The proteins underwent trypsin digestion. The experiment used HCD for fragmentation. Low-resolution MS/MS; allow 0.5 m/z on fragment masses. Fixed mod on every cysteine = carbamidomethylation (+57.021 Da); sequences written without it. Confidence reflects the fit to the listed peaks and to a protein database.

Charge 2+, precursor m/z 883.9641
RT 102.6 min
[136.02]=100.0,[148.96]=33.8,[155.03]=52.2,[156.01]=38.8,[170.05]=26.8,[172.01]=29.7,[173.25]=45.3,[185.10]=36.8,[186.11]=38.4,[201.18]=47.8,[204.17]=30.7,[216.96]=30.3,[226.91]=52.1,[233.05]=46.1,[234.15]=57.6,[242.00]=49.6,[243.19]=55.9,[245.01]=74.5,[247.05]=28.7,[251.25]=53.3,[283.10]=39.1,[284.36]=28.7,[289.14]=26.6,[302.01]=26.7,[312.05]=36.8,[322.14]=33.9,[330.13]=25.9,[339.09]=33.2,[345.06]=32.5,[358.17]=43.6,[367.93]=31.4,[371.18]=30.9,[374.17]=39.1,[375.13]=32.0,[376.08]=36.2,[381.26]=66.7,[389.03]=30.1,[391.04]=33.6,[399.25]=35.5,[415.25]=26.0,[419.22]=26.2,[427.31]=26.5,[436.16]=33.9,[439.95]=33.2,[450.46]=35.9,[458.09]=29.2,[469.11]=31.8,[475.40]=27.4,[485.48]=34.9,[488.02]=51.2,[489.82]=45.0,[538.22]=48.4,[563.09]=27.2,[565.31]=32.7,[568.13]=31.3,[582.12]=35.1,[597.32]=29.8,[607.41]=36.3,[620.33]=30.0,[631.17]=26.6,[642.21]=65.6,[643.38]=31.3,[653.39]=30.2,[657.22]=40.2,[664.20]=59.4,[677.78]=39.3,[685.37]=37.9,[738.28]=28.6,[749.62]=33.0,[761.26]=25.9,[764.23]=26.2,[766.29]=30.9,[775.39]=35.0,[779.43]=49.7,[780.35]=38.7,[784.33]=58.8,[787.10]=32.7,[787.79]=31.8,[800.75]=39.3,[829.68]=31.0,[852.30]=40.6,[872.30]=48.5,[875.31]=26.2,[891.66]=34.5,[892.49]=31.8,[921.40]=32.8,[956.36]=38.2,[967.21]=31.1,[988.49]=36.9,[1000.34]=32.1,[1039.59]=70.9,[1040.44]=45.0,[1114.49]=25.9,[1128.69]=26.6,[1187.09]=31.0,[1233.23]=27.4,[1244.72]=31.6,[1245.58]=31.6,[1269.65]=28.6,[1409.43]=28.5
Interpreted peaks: 234.15 y2 | 245.01 b2 | 330.13 a3 | 358.17 b3 | 381.26 y3 | 565.31 y5 | 597.32 b5-H2O | 779.43 y7 | 892.49 y8 | 988.49 b8 | 1039.59 y9 | 1040.44 y9 iso1
Assignment: EDIEQLFLDVALFSK, 99%
Monoisotopic mass: 1765.9138 Da
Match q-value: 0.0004
Precursor neutral mass: 1765.914 Da